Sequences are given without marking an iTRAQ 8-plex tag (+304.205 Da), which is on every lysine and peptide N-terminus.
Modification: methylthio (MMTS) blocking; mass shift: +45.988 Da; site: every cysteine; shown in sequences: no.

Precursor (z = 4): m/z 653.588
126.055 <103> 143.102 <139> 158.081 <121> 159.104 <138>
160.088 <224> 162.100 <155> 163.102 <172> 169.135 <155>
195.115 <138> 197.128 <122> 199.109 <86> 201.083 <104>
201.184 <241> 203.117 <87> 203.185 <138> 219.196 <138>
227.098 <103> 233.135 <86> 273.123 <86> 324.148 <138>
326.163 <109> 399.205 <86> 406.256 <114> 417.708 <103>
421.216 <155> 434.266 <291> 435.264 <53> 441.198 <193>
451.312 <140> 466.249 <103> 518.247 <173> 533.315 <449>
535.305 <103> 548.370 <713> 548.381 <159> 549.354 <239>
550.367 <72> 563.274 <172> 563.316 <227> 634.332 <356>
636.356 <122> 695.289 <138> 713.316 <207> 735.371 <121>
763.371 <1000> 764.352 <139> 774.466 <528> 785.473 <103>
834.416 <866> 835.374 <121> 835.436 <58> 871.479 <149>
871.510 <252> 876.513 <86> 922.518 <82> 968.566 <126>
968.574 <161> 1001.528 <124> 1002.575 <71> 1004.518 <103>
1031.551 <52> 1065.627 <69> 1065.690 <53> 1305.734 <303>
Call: EEAEAPVEDGSQPPPPEPK (99%)
Mods: only the fixed ones
Molecular formula: C100[13C]14H179N27[15N]2O40
Calculated mass: 2610.3275 Da
Explained intensity: 45%
Taxon: Homo sapiens
Precursor neutral mass: 2610.323 Da
Peaks accounted for:
451.312,y1
548.370,y2
774.466,y4
871.510,y5
968.574,y6
1065.627,y7
533.315,y7++
634.332,b3
763.371,b4
834.416,b5
406.256,a1
535.305,a2
169.135,internal PV-CO
197.128,internal PV
441.198,internal PVED

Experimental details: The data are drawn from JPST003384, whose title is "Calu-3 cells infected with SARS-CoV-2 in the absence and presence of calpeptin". Sampled organism(s): Homo sapiens. Protease: trypsin. The experiment used TripleTOF 5600 as its mass spectrometer.